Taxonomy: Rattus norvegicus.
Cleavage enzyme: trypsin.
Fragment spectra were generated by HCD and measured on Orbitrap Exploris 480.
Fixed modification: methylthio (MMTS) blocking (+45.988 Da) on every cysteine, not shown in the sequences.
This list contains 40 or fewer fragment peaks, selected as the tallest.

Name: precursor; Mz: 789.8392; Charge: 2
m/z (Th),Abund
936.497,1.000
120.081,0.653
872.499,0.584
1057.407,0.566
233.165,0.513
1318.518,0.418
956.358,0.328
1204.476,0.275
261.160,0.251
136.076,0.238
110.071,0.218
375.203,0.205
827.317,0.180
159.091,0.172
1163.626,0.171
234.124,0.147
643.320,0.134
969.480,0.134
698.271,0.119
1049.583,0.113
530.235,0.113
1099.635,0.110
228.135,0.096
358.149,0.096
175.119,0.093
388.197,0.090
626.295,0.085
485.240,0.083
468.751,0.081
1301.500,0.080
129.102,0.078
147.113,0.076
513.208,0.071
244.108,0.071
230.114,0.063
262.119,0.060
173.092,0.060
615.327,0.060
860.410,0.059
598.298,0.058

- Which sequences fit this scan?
  * FLNFTEECTSWR (prob. 99%)

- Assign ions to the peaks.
  175.119 y1 | 698.271 y5 | 827.317 y6 | 956.358 y7 | 1057.407 y8 | 1204.476 y9 | 1318.518 y10 | 261.160 b2 | 375.203 b3 | 1301.500 y10-17 | 233.165 a2 | 228.135 int. LN | 234.124 int. NF-28 | 262.119 int. NF | 120.081 imm F | 159.091 imm W

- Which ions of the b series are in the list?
  b2 and b3.